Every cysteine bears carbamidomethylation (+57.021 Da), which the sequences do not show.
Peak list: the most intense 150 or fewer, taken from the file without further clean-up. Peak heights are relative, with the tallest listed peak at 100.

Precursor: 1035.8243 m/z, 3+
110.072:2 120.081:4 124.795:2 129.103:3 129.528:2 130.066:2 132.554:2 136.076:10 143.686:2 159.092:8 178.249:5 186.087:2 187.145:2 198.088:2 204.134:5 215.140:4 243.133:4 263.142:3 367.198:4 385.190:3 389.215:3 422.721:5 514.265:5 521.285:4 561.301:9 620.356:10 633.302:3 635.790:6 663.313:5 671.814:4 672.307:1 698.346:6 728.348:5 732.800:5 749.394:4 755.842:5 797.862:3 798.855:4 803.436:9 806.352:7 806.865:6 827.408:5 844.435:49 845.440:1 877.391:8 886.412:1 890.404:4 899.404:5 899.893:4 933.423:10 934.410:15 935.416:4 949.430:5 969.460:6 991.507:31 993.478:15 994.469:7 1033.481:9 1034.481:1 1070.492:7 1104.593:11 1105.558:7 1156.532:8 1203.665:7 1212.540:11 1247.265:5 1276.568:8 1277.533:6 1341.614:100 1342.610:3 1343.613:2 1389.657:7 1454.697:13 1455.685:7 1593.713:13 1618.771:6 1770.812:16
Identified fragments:
- imm. H, 110.072
- imm. F, 120.081
- y1-H2O, 129.103
- imm. Y, 136.076
- NA internal, 186.087
- y2, 204.134
- YV internal, 263.142
- y3, 367.198
- y4, 514.265
- b5, 521.285
- b6, 620.356
- b11 2+, 635.790
- b7, 749.394
- y7, 877.391
- y8, 934.410
- y8 isotope, 935.416
- b9, 993.478
- y9, 1033.481
- y9 isotope, 1034.481
- b10, 1156.532
- y12, 1276.568
- b12, 1341.614
- b12 isotope, 1342.610
- b12 2nd isotope, 1343.613
- y13, 1389.657
- b13, 1454.697
Candidate: HQLAAVEDEYNAIYVIGDAVGDTM[Oxidation]FYGK (0.99)
Formula: C139H205N33O46S | Calculated mass: 3104.4437 Da | Intensity explained: 43% | Neutral mass: 3104.451 Da | Order not fixed by the main ion series: H1-A5, D8-E9, Y14-V15, G17-A19, D22-M24, G27-K28

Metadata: The analysed material came from Staphylococcus aureus. Cleaved with trypsin. Measured on Orbitrap Fusion Lumos.